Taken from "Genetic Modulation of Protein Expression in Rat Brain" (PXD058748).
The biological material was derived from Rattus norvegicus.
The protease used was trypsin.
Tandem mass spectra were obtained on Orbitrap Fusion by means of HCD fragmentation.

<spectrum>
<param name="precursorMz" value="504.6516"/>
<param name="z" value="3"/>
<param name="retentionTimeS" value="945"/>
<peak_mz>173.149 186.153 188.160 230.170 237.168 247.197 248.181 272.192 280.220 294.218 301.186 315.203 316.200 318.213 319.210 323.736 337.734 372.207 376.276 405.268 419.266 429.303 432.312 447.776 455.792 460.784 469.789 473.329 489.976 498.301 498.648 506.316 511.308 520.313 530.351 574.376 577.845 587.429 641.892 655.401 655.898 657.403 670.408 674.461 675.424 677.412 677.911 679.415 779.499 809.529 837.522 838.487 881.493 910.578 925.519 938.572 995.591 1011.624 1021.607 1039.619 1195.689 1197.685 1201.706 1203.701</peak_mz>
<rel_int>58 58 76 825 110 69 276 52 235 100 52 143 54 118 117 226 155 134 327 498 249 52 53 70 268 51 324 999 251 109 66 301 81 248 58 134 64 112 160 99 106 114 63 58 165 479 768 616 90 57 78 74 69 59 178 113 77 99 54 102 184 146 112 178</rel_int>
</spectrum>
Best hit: (tmt)-K(tmt)SYTTPK(tmt)
Confidence in the match: 99%
Modified residues: a TMT 6/10/11-plex tag on the N-terminus, a TMT 6/10/11-plex tag on K1 and a TMT 6/10/11-plex tag on K7
Formula: C61[13C]12H121N12[15N]3O18
Monoisotopic mass: 1510.9328 Da
Measured neutral mass: 1510.933 Da
Residues the ladder does not order: none
Interpreted peaks:
376.276 y1
473.329 y2
237.168 y2²⁺
574.376 y3
675.424 y4
838.487 y5
925.519 y6
587.429 b1
294.218 b1²⁺
674.461 b2
337.734 b2²⁺
837.522 b3
419.266 b3²⁺
938.572 b4
469.789 b4²⁺
1039.619 b5
520.313 b5²⁺
460.784 b4-H2O²⁺
1021.607 b5-H2O
511.308 b5-H2O²⁺
809.529 a3
910.578 a4
1011.624 a5
498.648 precursor-H2O³⁺
230.170 whole tag